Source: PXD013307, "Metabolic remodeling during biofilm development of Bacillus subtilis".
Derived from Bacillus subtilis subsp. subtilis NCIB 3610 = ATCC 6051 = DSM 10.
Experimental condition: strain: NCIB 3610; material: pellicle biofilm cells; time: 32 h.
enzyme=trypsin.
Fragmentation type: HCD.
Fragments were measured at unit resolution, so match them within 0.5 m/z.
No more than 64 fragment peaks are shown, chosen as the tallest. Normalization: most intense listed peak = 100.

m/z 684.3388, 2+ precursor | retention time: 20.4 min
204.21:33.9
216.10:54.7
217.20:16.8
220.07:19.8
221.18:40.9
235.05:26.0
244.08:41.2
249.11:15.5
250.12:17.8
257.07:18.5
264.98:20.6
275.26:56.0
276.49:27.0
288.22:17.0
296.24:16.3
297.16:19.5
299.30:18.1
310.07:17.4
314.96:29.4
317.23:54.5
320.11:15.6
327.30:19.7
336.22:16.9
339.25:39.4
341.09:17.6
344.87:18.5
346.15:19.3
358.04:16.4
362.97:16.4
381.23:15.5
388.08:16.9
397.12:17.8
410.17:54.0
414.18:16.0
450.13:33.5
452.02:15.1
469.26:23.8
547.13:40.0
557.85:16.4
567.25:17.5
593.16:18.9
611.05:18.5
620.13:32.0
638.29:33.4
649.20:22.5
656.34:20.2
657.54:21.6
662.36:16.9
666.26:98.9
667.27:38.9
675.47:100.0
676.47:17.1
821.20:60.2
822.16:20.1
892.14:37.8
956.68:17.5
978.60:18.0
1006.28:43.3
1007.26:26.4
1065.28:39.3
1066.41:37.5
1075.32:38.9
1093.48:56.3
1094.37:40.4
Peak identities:
m/z 275.26: y_2 +KK
m/z 547.13: y_5 +ANS
m/z 662.36: y_6 +D
m/z 249.11: b_2 +FT
m/z 821.20: b_6
m/z 892.14: b_7 +A
m/z 1006.28: b_8 +N
m/z 1093.48: b_9 +S
m/z 257.07: y_2-H2O
m/z 1075.32: b_9-H2O
m/z 221.18: a_2
m/z 675.47: precursor-H2O++
m/z 822.16: b_6 isotope
m/z 1007.26: b_8 isotope
m/z 1094.37: b_9 isotope
Possible sequences:
1) FTWRDDANSKK, 99%
Modified residues: none
Molecular formula: C60H90N18O19
Calculated monoisotopic mass: 1366.6630 Da
Precursor error: +0.1 ppm
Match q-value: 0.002
Precursor neutral mass: 1366.663 Da